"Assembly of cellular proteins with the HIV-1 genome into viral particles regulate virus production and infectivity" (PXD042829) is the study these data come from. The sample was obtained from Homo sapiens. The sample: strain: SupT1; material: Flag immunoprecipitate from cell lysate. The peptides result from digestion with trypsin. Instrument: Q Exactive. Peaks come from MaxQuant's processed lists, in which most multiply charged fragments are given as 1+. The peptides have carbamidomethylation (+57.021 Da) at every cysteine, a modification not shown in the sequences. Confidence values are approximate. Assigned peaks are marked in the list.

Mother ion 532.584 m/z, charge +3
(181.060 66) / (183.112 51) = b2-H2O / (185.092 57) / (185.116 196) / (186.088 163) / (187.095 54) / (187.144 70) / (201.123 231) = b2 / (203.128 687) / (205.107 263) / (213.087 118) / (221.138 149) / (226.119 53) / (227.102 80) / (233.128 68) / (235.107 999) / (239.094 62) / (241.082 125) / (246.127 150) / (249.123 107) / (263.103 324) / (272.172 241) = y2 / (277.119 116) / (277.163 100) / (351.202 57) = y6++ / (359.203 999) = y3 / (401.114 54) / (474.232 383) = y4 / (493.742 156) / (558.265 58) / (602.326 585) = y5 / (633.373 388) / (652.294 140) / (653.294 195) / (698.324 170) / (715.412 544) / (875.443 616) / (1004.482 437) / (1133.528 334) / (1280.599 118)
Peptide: TVEFEECVKDSPR (almost certain)
Mods: only the fixed ones
Molecular formula: C67H106N18O25S
Monoisotopic mass: 1594.7297 Da
Backbone bonds with an ion: 6 of 12
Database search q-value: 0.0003
Protein: Arf-GAP with coiled-coil, ANK repeat and PH domain-containing protein 3 (ACAP3, Q96P50)
Location: 2-14
Observed mass: 1594.730 Da
Residues whose order the peaks leave open: T1-V2, E3-C7, P12-R13